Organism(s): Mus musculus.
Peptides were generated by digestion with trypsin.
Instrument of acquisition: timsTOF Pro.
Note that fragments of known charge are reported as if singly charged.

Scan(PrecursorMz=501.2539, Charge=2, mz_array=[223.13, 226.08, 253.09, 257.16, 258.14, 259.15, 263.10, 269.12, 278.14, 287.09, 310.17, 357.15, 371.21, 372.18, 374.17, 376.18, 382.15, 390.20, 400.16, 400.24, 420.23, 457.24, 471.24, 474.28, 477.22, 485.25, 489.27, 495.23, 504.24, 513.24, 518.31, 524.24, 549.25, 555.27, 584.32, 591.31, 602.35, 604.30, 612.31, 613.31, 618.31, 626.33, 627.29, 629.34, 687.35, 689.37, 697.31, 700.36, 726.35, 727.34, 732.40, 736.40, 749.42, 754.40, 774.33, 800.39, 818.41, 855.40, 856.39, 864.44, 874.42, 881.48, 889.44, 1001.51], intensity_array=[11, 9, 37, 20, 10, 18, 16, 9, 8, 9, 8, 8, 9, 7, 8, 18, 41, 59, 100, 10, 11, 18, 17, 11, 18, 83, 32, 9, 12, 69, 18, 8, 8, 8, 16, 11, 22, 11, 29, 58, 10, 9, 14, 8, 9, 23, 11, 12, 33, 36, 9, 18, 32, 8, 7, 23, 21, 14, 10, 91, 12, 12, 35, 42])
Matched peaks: 253.09 (b2) | 258.14 (y2-H2O) | 263.10 (int DF) | 372.18 (y3-H2O) | 376.18 (int DFL) | 382.15 (b3-H2O) | 390.20 (y3) | 400.16 (b3) | 485.25 (a4) | 489.27 (y4) | 495.23 (b4-H2O) | 513.24 (b4) | 584.32 (a5) | 602.35 (y5) | 612.31 (b5) | 726.35 (b6) | 732.40 (y6-NH3) | 749.42 (y6) | 855.40 (b7) | 864.44 (y7) | 1001.51 (prec)
Assignment: HDFLVNEK
Reliability: 99%
Calculated monoisotopic mass: 1000.4978 Da
Explained intensity: 56%
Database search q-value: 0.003
Protein: Coatomer subunit beta (Copb1, Q9JIF7)
Taxon: Mus musculus
Peptide ends: one end was not made by the enzyme
Residues whose order the peaks leave open: none